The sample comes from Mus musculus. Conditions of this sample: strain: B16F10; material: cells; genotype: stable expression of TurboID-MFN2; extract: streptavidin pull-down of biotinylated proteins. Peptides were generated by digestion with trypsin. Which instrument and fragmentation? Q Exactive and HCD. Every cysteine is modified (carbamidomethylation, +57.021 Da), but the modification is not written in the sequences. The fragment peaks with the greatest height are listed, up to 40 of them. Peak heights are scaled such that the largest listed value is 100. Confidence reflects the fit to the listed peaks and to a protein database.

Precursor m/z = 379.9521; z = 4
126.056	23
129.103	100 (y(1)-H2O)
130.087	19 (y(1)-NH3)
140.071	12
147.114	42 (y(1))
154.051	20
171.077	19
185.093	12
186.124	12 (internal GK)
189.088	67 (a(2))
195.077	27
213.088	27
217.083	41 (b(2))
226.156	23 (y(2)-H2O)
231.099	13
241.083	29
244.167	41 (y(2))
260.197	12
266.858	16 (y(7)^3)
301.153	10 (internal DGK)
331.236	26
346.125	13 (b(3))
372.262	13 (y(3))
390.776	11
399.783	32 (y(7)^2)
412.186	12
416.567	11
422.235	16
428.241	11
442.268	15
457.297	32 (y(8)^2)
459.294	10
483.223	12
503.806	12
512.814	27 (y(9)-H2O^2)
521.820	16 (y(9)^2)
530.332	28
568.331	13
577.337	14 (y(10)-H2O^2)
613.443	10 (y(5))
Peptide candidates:
1) SEEEEDGKLKKPK | 0.99
Modified residues: none; Elemental formula: C64H109N17O25; Error: +0.8 ppm; Matched intensity: 59%; Bonds covered: 9 of 12; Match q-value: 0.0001; Protein match: DNA topoisomerase 1 (Top1, Q04750); Location: 167-179; Stretches of unproven order: S1-E2, G7-K8, L9-K10